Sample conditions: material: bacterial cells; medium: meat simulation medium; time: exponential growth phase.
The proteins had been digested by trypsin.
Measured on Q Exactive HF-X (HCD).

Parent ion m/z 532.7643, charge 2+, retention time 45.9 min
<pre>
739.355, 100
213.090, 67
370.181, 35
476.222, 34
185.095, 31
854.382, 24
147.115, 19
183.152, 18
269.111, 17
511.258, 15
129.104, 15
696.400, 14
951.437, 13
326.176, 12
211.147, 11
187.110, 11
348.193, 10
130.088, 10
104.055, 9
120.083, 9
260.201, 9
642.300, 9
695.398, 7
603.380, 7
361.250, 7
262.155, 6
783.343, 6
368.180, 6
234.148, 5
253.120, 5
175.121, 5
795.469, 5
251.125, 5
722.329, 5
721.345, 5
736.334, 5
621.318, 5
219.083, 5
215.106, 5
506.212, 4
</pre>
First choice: LPDPMYNSK
How sure: confident, 99%
Mass error: +12.4 ppm; Precursor neutral mass: 1063.514 Da; Termini: one end was not made by the enzyme; Order taken from the database: none
Annotated peaks:
  739.355 y6+
  213.090 int PD
  370.181 y6++
  476.222 y8++
  185.095 int PD-CO
  854.382 y7+
  147.115 y1+
  183.152 a2+
  511.258 y4+
  129.104 y1-H2O+
  951.437 y8+
  326.176 b3+
  211.147 b2+
  348.193 y3+
  130.088 y1-NH3+
  104.055 imm(M)
  642.300 y5+
  234.148 y2+
  722.329 y6-NH3+
  721.345 y6-H2O+
  506.212 int PMYN